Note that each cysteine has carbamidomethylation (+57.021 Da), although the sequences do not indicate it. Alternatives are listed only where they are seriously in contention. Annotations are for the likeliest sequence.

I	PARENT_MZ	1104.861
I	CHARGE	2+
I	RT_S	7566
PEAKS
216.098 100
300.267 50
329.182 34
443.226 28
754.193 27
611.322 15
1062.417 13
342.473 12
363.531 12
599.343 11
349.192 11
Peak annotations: 216.098 (b2) | 329.182 (b3) | 443.226 (b4) | 611.322 (b6)
ID: SQLNPAFEDAWS[+79.9663]S[+79.9663]S[+79.9663]DEEG (confidence 45%)
Neutral mass: 2207.707 Da

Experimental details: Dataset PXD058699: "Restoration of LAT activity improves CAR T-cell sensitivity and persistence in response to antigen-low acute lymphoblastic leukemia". Species of origin: Homo sapiens. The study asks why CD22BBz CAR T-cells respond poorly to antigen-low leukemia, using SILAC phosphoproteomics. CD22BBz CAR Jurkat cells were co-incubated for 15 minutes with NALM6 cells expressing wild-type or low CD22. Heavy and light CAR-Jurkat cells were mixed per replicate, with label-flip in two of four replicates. Sample conditions: strain: Jurkat (CD22BBz CAR clone) co-incubated with NALM6; material: cells; time: 15 min co-incubation; extract: phosphopeptides (TiO2 and Fe-NTA enrichment); fraction: high pH fraction 5. Protein digestion was performed with trypsin. Spectra from Q Exactive HF-X, fragmentation method HCD.